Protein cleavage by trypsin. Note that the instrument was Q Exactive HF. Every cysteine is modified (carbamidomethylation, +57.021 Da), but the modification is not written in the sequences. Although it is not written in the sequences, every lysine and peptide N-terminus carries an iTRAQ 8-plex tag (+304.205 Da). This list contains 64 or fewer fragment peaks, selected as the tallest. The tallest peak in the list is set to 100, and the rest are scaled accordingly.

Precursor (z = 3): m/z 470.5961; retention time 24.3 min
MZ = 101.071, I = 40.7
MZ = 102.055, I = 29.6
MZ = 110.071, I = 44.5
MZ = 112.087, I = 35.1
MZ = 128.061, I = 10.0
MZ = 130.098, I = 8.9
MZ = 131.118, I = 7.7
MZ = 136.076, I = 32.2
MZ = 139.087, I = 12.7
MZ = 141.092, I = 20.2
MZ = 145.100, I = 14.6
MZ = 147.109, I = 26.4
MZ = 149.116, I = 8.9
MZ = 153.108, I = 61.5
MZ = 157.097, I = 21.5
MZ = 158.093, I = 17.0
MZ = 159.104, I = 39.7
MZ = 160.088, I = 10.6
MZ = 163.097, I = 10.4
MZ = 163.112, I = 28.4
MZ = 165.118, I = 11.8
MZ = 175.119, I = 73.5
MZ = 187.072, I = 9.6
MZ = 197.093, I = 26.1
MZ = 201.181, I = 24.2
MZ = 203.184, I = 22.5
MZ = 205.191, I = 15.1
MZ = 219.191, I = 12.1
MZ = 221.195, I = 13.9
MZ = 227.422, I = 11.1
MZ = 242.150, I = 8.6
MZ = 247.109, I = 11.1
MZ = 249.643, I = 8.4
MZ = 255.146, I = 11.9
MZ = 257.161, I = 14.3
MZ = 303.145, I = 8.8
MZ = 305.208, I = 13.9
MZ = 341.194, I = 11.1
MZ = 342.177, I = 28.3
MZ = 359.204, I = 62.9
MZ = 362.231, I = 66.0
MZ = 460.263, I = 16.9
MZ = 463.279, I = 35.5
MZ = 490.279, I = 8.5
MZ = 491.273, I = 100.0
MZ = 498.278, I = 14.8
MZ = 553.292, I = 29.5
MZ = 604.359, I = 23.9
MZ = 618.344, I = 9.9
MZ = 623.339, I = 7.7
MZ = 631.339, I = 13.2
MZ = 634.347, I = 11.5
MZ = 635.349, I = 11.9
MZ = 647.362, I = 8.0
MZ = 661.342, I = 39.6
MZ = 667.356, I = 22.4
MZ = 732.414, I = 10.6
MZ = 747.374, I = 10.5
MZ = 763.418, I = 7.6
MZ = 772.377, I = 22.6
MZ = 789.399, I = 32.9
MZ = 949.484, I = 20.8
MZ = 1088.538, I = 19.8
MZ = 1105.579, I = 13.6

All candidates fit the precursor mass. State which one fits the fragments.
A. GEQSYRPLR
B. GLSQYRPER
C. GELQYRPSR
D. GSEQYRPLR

Option C, GELQYRPSR.

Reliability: 98%
Fragment ions: imm. Q (101.071) | imm. E (102.055) | imm. R-NH3 (112.087) | imm. Y (136.076) | y1-NH3+ (158.093) | y1+ (175.119) | internal LQ (242.150) | y4-NH3++ (249.643) | y3-H2O+ (341.194) | y3-NH3+ (342.177) | y3+ (359.204) | b1+ (362.231) | y7++ (460.263) | a2+ (463.279) | b2+ (491.273) | y4-NH3+ (498.278) | b3+ (604.359) | b8++ (618.344) | y5-NH3+ (661.342) | b4+ (732.414) | y6-NH3+ (789.399)